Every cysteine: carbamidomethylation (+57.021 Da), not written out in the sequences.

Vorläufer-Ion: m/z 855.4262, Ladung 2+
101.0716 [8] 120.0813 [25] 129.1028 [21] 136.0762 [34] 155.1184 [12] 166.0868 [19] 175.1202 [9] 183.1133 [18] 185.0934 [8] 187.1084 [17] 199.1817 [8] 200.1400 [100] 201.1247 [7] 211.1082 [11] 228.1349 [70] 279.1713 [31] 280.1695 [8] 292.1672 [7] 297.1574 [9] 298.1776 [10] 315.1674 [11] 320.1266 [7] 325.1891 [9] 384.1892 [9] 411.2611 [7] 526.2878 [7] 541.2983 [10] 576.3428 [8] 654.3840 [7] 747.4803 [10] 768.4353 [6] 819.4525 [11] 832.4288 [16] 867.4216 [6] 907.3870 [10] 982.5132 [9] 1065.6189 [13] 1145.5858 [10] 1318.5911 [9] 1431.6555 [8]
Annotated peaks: {"y1": 166.0868, "y2": 279.1713, "y5": 576.3428, "y7": 819.4525, "y8": 982.5132, "y9": 1145.5858, "b2": 228.1349, "b3": 315.1674, "b11": 1318.5911, "b12": 1431.6555, "b2-NH3": 211.1082, "b3-H2O": 297.1574, "b4-H2O": 384.1892, "a2": 200.1400, "internal LS-H2O": 183.1133, "internal PS": 185.0934, "internal LS": 201.1247, "internal YK": 292.1672, "internal PSL": 298.1776, "internal PSLL": 411.2611, "imm(F)": 120.0813, "imm(Y)": 136.0762}
Candidate: NLSSYYYKDPSLLF (99%)
Modifications: none; Elemental formula: C82H116N16O24; Mass error: +1.8 ppm; Share of listed intensity explained: 70%; Backbone bonds with an ion: 9 of 13; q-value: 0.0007

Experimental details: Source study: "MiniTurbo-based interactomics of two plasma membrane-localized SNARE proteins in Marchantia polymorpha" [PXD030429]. Organism of origin: Marchantia polymorpha. Proteins were proteolysed with trypsin. Instrument = Q Exactive; fragmentation = HCD.